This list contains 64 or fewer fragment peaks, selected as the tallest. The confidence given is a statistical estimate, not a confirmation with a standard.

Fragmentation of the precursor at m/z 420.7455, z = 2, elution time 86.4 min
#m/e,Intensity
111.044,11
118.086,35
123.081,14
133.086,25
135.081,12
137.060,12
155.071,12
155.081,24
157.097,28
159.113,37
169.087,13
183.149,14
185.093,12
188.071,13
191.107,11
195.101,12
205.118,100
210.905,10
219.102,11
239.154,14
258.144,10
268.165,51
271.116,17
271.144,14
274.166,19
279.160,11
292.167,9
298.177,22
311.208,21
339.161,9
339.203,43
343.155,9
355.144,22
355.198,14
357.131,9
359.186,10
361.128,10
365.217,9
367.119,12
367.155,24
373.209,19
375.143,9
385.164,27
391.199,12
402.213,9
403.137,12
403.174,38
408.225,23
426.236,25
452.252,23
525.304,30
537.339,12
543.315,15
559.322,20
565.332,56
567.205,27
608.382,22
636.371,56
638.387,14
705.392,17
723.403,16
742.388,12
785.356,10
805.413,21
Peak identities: 118.09 = y1 +V, 205.12 = y2 +S, 543.32 = y6, 185.09 = b2 +SP, 298.18 = b3 +L, 452.25 = b5 +PG, 565.33 = b6 +L, 636.37 = b7 +A, 723.40 = b8 +S, 258.14 = y3-18, 525.30 = y6-18, 638.39 = y7-18, 705.39 = b8-18, 157.10 = a2, 537.34 = a6, 608.38 = a7, 268.17 = internal LPG, 339.20 = internal PGLA, 365.22 = internal PLPG, 426.24 = internal PGLAS
Sequence: SPLPGLASV, 0.99
Precursor mass error: +1.4 ppm; Matched intensity: 46%; Protein: Fos-related antigen 2 (FOSL2, P15408); Residues: 83-91; Species: Homo sapiens; Measured neutral mass: 839.476 Da; Order taken from the database: S1-P2, P4-G5

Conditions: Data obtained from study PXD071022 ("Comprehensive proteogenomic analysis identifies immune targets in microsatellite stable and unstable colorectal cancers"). The sample was taken from Homo sapiens. Recorded for this sample: material: primary tumor tissue (colon); clinical group: mucinous adenocarcinoma; extract: HLA class I peptides (W6/32 immunoprecipitation). No protease was used to prepare these peptides. The experiment used Orbitrap Ascend as its mass spectrometer.